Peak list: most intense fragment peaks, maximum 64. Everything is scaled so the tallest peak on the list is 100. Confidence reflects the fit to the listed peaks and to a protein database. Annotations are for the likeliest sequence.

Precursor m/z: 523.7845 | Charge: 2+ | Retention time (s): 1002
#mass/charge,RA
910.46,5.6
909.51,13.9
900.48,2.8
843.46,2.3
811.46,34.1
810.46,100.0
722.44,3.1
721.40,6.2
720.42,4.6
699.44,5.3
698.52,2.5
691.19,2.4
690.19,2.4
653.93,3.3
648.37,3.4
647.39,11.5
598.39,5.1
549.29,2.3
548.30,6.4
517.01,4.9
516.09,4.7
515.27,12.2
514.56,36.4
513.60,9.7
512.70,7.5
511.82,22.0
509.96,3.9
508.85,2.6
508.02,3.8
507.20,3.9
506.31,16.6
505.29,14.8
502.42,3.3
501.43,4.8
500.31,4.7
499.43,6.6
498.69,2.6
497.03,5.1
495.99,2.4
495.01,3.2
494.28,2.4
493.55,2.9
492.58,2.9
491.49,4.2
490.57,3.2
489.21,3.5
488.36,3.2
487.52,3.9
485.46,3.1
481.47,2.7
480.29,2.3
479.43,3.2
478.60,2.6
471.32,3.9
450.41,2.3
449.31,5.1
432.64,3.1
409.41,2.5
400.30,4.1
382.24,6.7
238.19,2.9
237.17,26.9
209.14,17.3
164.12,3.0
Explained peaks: [(449.31, "y5"), (548.30, "y6 +V"), (647.39, "y7 +V"), (810.46, "y8 +Y"), (909.51, "y9 +V"), (237.17, "b2 +HV"), (400.30, "b3 +Y"), (499.43, "b4 +V"), (598.39, "b5 +V"), (843.46, "b8 +SSA"), (900.48, "b9 +G"), (382.24, "b3-H2O"), (209.14, "a2"), (471.32, "a4"), (514.56, "precursor-H2O++"), (549.29, "y6 isotope"), (648.37, "y7 isotope"), (811.46, "y8 isotope"), (910.46, "y9 isotope")]
Plausible peptides:
1. HVYVVSSAGK - 99%
Modified residues: none; Formula: C47H75N13O14; Calculated mass: 1045.5556 Da; Neutral mass: 1045.554 Da

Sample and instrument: Taxon: Magallana gigas. Recorded for this sample: material: gill mitochondria; extract: phosphoprotein-enriched mitochondrial proteins. Proteins were proteolysed with trypsin. Fragmentation: CID. Fragment tolerance: 0.5 m/z.